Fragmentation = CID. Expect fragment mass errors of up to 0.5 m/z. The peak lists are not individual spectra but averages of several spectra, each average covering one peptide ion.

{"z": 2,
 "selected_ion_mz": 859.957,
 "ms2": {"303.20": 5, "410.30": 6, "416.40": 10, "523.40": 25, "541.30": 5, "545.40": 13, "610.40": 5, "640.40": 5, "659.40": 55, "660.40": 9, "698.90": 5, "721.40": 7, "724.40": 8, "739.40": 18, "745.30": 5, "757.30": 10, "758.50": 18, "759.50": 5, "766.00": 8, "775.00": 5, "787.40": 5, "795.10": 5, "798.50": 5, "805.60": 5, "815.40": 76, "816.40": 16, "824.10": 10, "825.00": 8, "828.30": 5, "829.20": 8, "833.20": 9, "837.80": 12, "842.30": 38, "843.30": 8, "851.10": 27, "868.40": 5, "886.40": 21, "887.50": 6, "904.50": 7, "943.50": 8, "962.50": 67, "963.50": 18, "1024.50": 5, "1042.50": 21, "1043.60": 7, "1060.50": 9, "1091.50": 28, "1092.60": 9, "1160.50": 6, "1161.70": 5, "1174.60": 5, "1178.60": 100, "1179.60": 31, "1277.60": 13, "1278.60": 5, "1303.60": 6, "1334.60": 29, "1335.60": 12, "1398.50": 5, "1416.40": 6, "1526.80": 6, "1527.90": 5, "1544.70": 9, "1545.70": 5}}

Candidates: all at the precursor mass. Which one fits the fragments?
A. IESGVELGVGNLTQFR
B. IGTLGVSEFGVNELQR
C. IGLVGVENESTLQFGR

B, which is IGTLGVSEFGVNELQR. The number of matched b and y ions is 1 for A, 21 for B and 4 for C.

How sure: 99%
Matched peaks: {"y(2)": 303.20, "y(3)": 416.40, "y(4)": 545.40, "y(5)": 659.40, "y(6)": 758.50, "y(7)": 815.40, "y(8)": 962.50, "y(9)": 1091.50, "y(10)": 1178.60, "y(11)": 1277.60, "y(12)": 1334.60, "y(13)^2+": 724.40, "y(14)^2+": 775.00, "b(6)": 541.30, "b(8)": 757.30, "b(9)": 904.50, "b(11)": 1060.50, "b(12)": 1174.60, "b(13)": 1303.60, "b(15)": 1544.70, "y(7)-NH3": 798.50, "y(10)-H2O": 1160.50, "y(14)-H2O^2+": 766.00, "b(6)-H2O": 523.40, "b(7)-H2O": 610.40, "b(8)-H2O": 739.40, "b(9)-H2O": 886.40, "b(10)-H2O": 943.50, "b(11)-H2O": 1042.50, "b(15)-H2O": 1526.80, "prec-H2O^2+": 851.10, "y(5) 13C": 660.40, "y(6) 13C": 759.50, "y(7) 13C": 816.40, "b(9)-H2O 13C": 887.50, "y(8) 13C": 963.50, "b(11)-H2O 13C": 1043.60, "y(9) 13C": 1092.60, "y(10)-H2O 13C": 1161.70, "y(10) 13C": 1179.60, "y(11) 13C": 1278.60, "y(12) 13C": 1335.60, "b(15)-H2O 13C": 1527.90, "b(15) 13C": 1545.70}